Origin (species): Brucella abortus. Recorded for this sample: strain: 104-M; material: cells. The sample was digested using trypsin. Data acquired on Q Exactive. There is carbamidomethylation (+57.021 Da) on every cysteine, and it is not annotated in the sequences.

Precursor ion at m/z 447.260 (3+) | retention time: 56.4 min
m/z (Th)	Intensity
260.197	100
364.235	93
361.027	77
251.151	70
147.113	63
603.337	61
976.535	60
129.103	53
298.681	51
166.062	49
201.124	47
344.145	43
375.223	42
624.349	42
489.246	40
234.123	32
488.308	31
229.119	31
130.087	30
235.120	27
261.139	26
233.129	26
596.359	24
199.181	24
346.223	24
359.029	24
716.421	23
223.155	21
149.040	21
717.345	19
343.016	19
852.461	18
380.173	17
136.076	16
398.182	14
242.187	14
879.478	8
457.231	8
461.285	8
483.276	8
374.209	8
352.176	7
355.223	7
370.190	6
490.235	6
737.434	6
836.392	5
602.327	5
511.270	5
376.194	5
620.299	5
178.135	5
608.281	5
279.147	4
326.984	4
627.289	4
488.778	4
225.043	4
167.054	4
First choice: LIHPYLDIDLK
ID confidence: 0.95
Could also be: LHIPYLDIDLK - 0.05
Two adjacent residues could be the other way round.
PTMs: none; Elemental formula: C64H102N14O17; Explained intensity: 69%; Stretches of unproven order: L1-H3
Explained peaks under the best match:
260.197	y2
364.235	b3
251.151	internal-IH
147.113	y1
603.337	y5
976.535	y8
129.103	y1-H2O
201.124	internal-LD-CO
344.145	internal-DID
375.223	y3
624.349	b5
488.308	y4
229.119	internal-LD
130.087	y1-NH3
235.120	internal-HP
596.359	a5
199.181	a2
346.223	b3-H2O
716.421	y6
223.155	internal-IH-CO
717.345	internal-PYLDID
852.461	b7
136.076	imm. Y
398.182	internal-HPY
242.187	y2-H2O
879.478	y7
457.231	internal-LDID
461.285	b4
483.276	b8++
374.209	internal-PYL
737.434	b6
511.270	internal-IHPY
488.778	y8++